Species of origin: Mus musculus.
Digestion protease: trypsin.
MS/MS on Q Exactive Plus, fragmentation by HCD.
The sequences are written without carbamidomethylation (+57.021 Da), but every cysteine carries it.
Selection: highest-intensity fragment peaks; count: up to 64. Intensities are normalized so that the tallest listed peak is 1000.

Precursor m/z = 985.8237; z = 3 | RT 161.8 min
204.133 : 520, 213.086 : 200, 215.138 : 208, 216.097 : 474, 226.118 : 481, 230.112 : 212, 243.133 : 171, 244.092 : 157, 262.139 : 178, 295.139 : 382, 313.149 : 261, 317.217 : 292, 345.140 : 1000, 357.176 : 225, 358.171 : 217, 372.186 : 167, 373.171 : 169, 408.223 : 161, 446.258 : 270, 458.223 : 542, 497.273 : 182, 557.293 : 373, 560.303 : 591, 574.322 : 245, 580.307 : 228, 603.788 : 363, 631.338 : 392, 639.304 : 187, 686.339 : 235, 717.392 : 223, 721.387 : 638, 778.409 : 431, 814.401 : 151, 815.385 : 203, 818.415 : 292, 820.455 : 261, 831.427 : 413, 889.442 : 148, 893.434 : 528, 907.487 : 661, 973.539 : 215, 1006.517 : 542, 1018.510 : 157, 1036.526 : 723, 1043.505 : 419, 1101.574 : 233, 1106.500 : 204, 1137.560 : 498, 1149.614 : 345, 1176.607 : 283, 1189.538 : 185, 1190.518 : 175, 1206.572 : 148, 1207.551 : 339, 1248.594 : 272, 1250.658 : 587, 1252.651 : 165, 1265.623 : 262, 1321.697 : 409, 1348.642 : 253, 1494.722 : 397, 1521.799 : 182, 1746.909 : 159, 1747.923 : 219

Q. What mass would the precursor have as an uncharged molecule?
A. Neutral mass: 2954.449 Da; formula: (m/z − 1.00728) × 3.

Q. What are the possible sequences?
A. LLTM(ox)EINPDYAAITQQMLDFAGLQDK
Confidence: secure
Lower-ranked matches: none found

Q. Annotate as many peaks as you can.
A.
560.303 → y5
1006.517 → y9
893.434 → y8
1137.560 → y10
778.409 → y7
1043.505 → b9
831.427 → b7
1494.722 → y13
631.338 → y6
1248.594 → y11-NH3
1265.623 → y11
1348.642 → b12
357.176 → int. EIN
358.171 → int. TQQ
1189.538 → b10-NH3
262.139 → y2
373.171 → y3-NH3
372.186 → y3-H2O
814.401 → b7-NH3
1206.572 → b10

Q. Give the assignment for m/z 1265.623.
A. The peak at m/z 1265.623 is y11: the last 11 residues (QMLDFAGLQDK), charge 1+.